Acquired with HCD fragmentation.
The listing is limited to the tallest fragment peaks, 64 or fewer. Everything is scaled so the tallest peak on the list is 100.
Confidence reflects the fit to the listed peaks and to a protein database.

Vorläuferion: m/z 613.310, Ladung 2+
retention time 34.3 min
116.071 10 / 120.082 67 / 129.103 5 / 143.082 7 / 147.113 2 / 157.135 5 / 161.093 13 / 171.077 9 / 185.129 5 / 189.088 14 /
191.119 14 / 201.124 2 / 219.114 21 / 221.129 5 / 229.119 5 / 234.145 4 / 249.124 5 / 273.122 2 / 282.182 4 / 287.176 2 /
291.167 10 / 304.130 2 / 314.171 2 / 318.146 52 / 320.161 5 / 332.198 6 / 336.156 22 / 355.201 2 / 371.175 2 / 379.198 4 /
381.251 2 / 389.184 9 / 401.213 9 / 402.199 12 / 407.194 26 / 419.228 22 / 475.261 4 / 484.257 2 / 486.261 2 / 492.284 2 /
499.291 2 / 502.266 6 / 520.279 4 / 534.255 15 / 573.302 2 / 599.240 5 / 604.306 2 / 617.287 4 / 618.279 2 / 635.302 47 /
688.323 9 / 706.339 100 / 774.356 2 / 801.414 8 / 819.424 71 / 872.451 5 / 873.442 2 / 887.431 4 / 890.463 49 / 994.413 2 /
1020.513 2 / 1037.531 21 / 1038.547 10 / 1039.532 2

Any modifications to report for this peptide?
No modification to report.

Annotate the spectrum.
{"120.082": "imm F", "129.103": "y1-H2O", "147.113": "y1", "157.135": "AL-CO internal", "161.093": "a2", "171.077": "b2-H2O", "185.129": "AL internal", "189.088": "b2", "191.119": "FA-CO internal", "219.114": "FA internal", "221.129": "TF-CO internal", "234.145": "y2", "249.124": "TF internal", "273.122": "QGS internal", "291.167": "y3", "318.146": "b3-H2O", "320.161": "TFA internal", "332.198": "FAL internal", "336.156": "b3", "379.198": "a4", "389.184": "b4-H2O", "401.213": "y4-H2O", "402.199": "y4-NH3", "407.194": "b4", "419.228": "y4", "492.284": "a5", "502.266": "b5-H2O", "520.279": "b5", "534.255": "y5", "573.302": "b6-H2O", "604.306": "parent-H2O²⁺", "617.287": "y6-H2O", "618.279": "y6-NH3", "635.302": "y6", "688.323": "y7-H2O", "706.339": "y7", "801.414": "y8-H2O", "819.424": "y8", "872.451": "y9-H2O", "873.442": "y9-NH3", "890.463": "y9", "1020.513": "y10-NH3", "1037.531": "y10"}

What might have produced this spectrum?
STFALATDQGSK
Estimated probability: 99%